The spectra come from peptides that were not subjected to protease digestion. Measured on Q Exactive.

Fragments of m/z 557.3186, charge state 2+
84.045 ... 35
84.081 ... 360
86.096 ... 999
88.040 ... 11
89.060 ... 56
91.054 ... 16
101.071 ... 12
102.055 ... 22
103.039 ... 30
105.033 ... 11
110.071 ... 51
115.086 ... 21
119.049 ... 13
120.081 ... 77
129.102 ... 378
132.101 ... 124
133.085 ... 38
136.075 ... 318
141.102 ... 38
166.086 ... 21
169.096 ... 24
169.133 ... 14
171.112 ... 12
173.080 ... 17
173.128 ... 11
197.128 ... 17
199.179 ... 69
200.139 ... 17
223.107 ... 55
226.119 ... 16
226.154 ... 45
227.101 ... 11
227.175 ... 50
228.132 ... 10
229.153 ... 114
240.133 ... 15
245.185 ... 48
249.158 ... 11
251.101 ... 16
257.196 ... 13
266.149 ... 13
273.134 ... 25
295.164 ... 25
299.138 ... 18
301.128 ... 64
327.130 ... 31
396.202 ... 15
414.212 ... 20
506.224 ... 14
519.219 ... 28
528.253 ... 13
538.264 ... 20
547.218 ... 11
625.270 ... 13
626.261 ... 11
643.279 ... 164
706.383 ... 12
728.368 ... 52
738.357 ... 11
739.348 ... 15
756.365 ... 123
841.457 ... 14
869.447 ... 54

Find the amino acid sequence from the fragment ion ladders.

The precursor's neutral mass is 1112.623 Da, given m/z 557.3186 and charge 2+.

The b series goes from the N-terminus, and its starting value is a proton (1.007):
b2 301.128: +300.121 = a gap consistent with H + Y, or N + W
b3 414.212: +113.084 = L/I
b4 528.253: +114.041 = N
b5 643.279: +115.026 = D
b6 756.365: +113.086 = L/I
b7 869.447: +113.082 = L/I
Remainder from the last b ion to MH+ minus water: 226.17 = possibly L/I + L/I

Reading, N- to C-terminus: <300.121>LNDLL<226.17> (unresolved stretches are given as masses). Read L as L or I.

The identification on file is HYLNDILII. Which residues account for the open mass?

300.121: HY, 300.122 by calculation
226.17: II, 226.168 by calculation
Total: 1112.623 Da calculated, 1112.623 Da from the precursor.

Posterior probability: 99%
Fragment assignments: 86.10 is immonium L/I | 88.04 is immonium D | 110.07 is immonium H | 132.10 is y1 | 136.08 is immonium Y | 200.14 is int LN-CO | 227.18 is y2-H2O | 228.13 is int LN | 245.19 is y2 | 273.13 is a2 | 301.13 is b2 | 396.20 is b3-H2O | 414.21 is b3 | 506.22 is int YLND | 528.25 is b4 | 625.27 is b5-H2O | 643.28 is b5 | 728.37 is a6 | 738.36 is b6-H2O | 756.37 is b6 | 841.46 is a7 | 869.45 is b7